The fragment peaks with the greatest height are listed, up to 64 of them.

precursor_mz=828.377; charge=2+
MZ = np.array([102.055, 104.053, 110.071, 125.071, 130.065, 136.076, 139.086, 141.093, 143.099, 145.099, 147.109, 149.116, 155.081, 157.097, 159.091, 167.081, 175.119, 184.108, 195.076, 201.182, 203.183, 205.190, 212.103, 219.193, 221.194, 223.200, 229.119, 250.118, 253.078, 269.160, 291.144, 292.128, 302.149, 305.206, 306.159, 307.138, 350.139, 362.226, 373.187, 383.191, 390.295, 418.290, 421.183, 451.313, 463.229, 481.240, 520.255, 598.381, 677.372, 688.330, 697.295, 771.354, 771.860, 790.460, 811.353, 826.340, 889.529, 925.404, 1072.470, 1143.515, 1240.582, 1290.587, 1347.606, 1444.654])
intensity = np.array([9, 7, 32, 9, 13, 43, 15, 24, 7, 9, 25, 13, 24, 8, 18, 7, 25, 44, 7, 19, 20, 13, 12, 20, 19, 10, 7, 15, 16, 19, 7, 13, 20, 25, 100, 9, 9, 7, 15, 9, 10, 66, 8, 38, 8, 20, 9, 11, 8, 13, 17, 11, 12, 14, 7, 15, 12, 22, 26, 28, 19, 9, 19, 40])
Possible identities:
1. NPPGFAFVEFEDMR, 0.99
Intensity explained: 41%; From protein: Putative serine/arginine-rich splicing factor 7-like (C7M84_025132, A0A3R7PCB5); Location: 162-175; Protein's organism: Penaeus vannamei; Residues whose order the peaks leave open: F10-E11
Fragment assignments: 306.16: y2+; 184.11: a2+; 1444.65: y12+; 1143.52: y9+; 1072.47: y8+; 175.12: y1+; 925.40: y7+; 302.15: internal PGF; 1347.61: y11+; 697.30: y5+; 826.34: y6+; 373.19: internal PGFA; 292.13: b3-NH3+; 212.10: b2+; 771.86: y13++ 13C; 771.35: y13++; 1290.59: y10+; 520.26: internal PGFAF; 102.06: imm E; 421.18: y3+; 195.08: b2-NH3+; 291.14: b3-H2O+; 104.05: imm M

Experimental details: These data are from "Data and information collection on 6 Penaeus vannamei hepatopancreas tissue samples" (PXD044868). Biological source: Penaeus vannamei. Recorded for this sample: material: hepatopancreas; treatment: white spot syndrome virus infection; time: 12 h post infection. Digestion: trypsin. The instrument was Q Exactive HF.